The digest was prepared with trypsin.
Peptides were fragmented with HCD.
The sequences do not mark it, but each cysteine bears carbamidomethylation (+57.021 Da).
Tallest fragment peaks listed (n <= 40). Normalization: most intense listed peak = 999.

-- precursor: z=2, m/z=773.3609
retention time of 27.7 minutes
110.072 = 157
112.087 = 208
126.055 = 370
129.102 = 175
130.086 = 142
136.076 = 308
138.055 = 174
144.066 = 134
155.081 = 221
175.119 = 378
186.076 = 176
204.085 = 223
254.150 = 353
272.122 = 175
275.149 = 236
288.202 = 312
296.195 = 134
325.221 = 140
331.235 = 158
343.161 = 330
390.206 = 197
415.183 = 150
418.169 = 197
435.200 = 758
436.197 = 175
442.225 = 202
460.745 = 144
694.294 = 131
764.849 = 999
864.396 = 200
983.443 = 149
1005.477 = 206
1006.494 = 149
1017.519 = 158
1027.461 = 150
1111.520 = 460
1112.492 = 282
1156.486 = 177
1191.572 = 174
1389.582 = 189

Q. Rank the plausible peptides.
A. RYDQMVAYENTR - 99%

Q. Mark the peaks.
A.
* 112.09 = imm(R-NH3)
* 136.08 = imm(Y)
* 175.12 = y1
* 390.21 = y3
* 418.17 = b3-NH3
* 435.20 = b3
* 694.29 = b5
* 764.85 = precursor-NH3 2+
* 864.40 = b7
* 983.44 = y8
* 1027.46 = b8
* 1111.52 = y9
* 1156.49 = b9
* 1389.58 = y11

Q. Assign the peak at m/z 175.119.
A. The peak at m/z 175.119 is assigned to y1, which represents the last residue (R), charge 1+.

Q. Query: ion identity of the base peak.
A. The annotation at m/z 764.849 is precursor-NH3 2+, which stands for the whole peptide after loss of ammonia.